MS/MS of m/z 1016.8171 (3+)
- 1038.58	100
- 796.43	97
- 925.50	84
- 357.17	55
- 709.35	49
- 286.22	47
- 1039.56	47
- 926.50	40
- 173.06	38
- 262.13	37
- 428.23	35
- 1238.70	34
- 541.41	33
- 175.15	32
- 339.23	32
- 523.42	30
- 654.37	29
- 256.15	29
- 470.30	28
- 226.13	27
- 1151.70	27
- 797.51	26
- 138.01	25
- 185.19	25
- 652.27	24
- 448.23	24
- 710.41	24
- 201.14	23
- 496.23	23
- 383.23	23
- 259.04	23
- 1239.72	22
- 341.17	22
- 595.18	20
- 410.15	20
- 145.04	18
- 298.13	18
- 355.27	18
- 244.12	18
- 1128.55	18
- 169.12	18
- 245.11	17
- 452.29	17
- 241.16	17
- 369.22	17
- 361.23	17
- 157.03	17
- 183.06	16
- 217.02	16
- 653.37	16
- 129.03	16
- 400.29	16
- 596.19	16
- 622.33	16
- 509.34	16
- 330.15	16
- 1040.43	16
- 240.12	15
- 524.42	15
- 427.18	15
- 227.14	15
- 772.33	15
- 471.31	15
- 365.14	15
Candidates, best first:
1) TALALAITDS[+79.9663]ELSDEEASILESGGFSVSR, probability 0.40
2) TALALAITDSELS[+79.9663]DEEASILESGGFSVSR, probability 0.30
3) TALALAIT[+79.9663]DSELSDEEASILESGGFSVSR, probability 0.25
Protein: Reticulophagy regulator 2 (Retreg2, Q6NS82); Location: 294-322; Species: Mus musculus; Precursor neutral mass: 3047.429 Da
Ions assigned (first sequence):
- 175.15: y1
- 262.13: y2
- 361.23: y3
- 448.23: y4
- 652.27: y6
- 709.35: y7
- 355.27: y7^2+
- 796.43: y8
- 925.50: y9
- 1038.58: y10
- 1151.70: y11
- 1238.70: y12
- 173.06: b2
- 286.22: b3
- 357.17: b4
- 470.30: b5
- 541.41: b6
- 654.37: b7
- 244.12: y2-H2O
- 339.23: b4-H2O
- 452.29: b5-H2O
- 523.42: b6-H2O
- 145.04: a2
- 710.41: y7 13C
- 797.51: y8 13C
- 926.50: y9 13C
- 1039.56: y10 13C
- 1239.72: y12 13C

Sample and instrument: Sample from Mus musculus. The instrument in this experiment was Orbitrap Fusion Lumos. Low-resolution MS/MS; allow 0.5 m/z on fragment masses.